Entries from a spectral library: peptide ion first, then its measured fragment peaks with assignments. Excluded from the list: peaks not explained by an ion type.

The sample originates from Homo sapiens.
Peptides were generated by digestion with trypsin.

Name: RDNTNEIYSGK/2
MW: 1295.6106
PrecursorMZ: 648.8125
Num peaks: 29
147.113 244 y1+
186.124 103 y2-H2O+
204.135 406 y2+
244.094 23 int(NE)
272.137 28 b2+
273.157 24 y3-H2O+
291.167 478 y3+
357.149 30 b6-NH3++
386.174 16 b3+
436.221 29 y4-H2O+
454.230 285 y4+
487.230 20 b4+
567.316 52 y5+
601.268 110 b5+
639.807 118 p-H2O++
702.321 90 a6+
713.291 53 b6-NH3+
730.312 999 b6+
815.400 165 a7+
826.375 62 b7-NH3+
843.396 682 b7+
911.455 29 y8+
978.463 333 a8+
1006.461 436 b8+
1065.496 132 a9+
1075.490 45 b9-H2O+
1093.496 159 b9+
1122.517 74 y10-H2O+
1150.517 143 b10+
Certainty: 0.99

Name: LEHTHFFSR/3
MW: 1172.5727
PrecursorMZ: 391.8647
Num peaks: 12
158.092 140 y1-NH3+
175.119 999 y1+
215.139 298 a2+
245.126 131 y2-NH3+
409.219 524 y3+
521.749 140 y8-H2O++
522.235 794 y8-NH3++
556.287 630 y4+
693.347 732 y5+
794.393 648 y6+
913.444 245 y7-H2O+
931.458 166 y7+
Certainty: 0.99

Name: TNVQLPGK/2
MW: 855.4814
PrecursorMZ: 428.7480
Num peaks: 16
147.113 287 y1+
186.123 86 y2-H2O+
187.109 69 y2-NH3+
198.087 60 b2-H2O+
199.071 64 b2-NH3+
204.134 168 y2+
216.098 407 b2+
283.176 65 y3-H2O+
301.187 999 y3+
315.167 140 b3+
414.272 235 y4+
525.304 139 y5-NH3+
542.333 91 y5+
641.400 155 y6+
693.356 259 b7-NH3+
755.445 80 y7+
Certainty: 0.99